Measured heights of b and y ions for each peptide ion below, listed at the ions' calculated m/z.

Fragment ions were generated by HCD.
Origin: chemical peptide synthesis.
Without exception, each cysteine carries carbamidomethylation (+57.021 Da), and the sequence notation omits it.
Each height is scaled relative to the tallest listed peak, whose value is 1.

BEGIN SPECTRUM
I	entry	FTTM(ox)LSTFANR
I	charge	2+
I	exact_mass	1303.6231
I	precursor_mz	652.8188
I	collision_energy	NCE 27
175.119 0.06 (y1)
249.123 0.14 (b2)
289.162 0.07 (y2)
350.171 0.02 (b3)
360.199 0.14 (y3)
478.237 0.10 (y8++)
497.206 0.09 (b4)
507.267 0.19 (y4)
528.761 0.43 (y9++)
579.285 0.07 (y10++)
608.315 0.32 (y5)
610.291 0.08 (b5)
695.347 1.00 (y6)
697.323 0.02 (b6)
798.370 0.01 (b7)
808.431 0.65 (y7)
955.467 0.28 (y8)
1056.514 0.30 (y9)
1157.562 0.05 (y10)
END SPECTRUM

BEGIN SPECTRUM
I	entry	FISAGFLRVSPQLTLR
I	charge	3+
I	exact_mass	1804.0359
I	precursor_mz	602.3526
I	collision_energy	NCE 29
175.119 0.02 (y1)
261.160 0.08 (b2)
288.203 0.01 (y2)
348.192 0.02 (b3)
496.290 0.01 (b9++)
588.332 0.01 (b11++)
591.870 0.01 (y10++)
665.404 0.02 (y11++)
693.914 0.11 (y12++)
727.446 0.01 (y6)
729.433 0.08 (y13++)
736.403 0.01 (b7)
772.949 1.00 (y14++)
829.491 0.05 (y15++)
991.572 0.01 (b9)
END SPECTRUM

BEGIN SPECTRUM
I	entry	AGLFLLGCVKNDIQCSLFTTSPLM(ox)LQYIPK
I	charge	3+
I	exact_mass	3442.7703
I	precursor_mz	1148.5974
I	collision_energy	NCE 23
147.113 0.03 (y1)
242.150 0.02 (b3)
244.166 1.00 (y2)
357.250 0.15 (y3)
389.218 0.04 (b4)
502.302 0.09 (b5)
520.313 0.07 (y4)
559.818 0.05 (y9++)
603.334 0.04 (y10++)
615.386 0.13 (b6)
644.840 0.02 (b12++)
648.372 0.06 (y5)
672.408 0.03 (b7)
704.381 0.04 (y12++)
761.456 0.04 (y6)
765.411 0.04 (b14++)
777.915 0.05 (y13++)
832.439 0.04 (b8)
845.426 0.08 (b15++)
888.942 0.08 (b16++)
931.507 0.09 (b9)
945.484 0.09 (b17++)
1019.018 0.12 (b18++)
1021.575 0.02 (y8)
1059.602 0.08 (b10)
1069.542 0.09 (b19++)
1118.628 0.50 (y9)
1120.066 0.02 (b20++)
1205.660 0.30 (y10)
1288.672 0.04 (b12)
1306.708 0.20 (y11)
1401.756 0.06 (b13)
1407.755 0.23 (y12)
1415.203 0.02 (y24++)
1529.814 0.05 (b14)
1554.824 0.15 (y13)
1600.813 0.02 (b28++)
1601.821 0.16 (y27++)
END SPECTRUM

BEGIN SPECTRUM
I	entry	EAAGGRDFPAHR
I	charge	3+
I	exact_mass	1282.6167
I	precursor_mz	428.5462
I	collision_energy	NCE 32
156.593 0.02 (y2++)
175.119 0.70 (y1)
201.087 0.63 (b2)
240.638 0.18 (y4++)
272.124 0.10 (b3)
312.178 0.17 (y2)
314.172 0.03 (y5++)
383.215 0.39 (y3)
478.246 0.07 (y8++)
480.268 0.62 (y4)
506.757 0.72 (y9++)
542.268 1.00 (b6)
542.276 1.00 (y10++)
577.794 0.21 (y11++)
627.336 0.15 (y5)
742.363 0.08 (y6)
END SPECTRUM

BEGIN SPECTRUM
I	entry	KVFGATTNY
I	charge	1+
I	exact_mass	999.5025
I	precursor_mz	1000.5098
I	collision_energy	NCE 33
228.171 0.14 (b2)
296.124 0.39 (y2)
375.239 0.27 (b3)
397.172 0.34 (y3)
432.261 0.17 (b4)
498.219 0.21 (y4)
503.298 1.00 (b5)
604.345 0.69 (b6)
626.278 0.10 (y6)
705.393 0.48 (b7)
773.346 0.37 (y7)
819.436 0.55 (b8)
END SPECTRUM

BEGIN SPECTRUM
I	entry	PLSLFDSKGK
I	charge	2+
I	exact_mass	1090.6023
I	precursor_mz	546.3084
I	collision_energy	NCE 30
147.113 0.07 (y1)
204.134 0.09 (y2)
211.144 0.36 (b2)
298.176 0.21 (b3)
332.229 0.04 (y3)
397.724 0.01 (y7++)
411.260 0.04 (b4)
419.261 0.14 (y4)
441.240 0.03 (y8++)
497.782 0.06 (y9++)
534.288 0.11 (y5)
558.329 0.01 (b5)
673.356 0.04 (b6)
681.357 0.29 (y6)
794.441 0.16 (y7)
881.473 1.00 (y8)
888.483 0.02 (b8)
945.504 0.02 (b9)
994.557 0.23 (y9)
END SPECTRUM

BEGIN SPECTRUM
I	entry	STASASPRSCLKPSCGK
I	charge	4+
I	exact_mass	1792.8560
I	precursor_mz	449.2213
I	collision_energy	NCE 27
147.113 0.04 (y1)
189.087 0.16 (b2)
204.134 0.01 (y2)
274.628 0.04 (y5++)
338.676 0.01 (y6++)
364.165 0.01 (y3)
423.209 0.02 (b9++)
451.197 0.01 (y4)
459.564 0.04 (y12+++)
483.243 0.07 (y13+++)
512.254 0.43 (y14+++)
535.933 1.00 (y15+++)
548.250 0.25 (y5)
549.924 0.02 (b16+++)
559.767 0.01 (b11++)
569.615 0.07 (y16+++)
623.814 0.02 (b12++)
645.326 0.13 (y11++)
672.340 0.01 (b13++)
676.345 0.02 (y6)
688.842 0.13 (y12++)
715.856 0.02 (b14++)
724.361 0.21 (y13++)
767.877 0.21 (y14++)
803.395 0.02 (y15++)
END SPECTRUM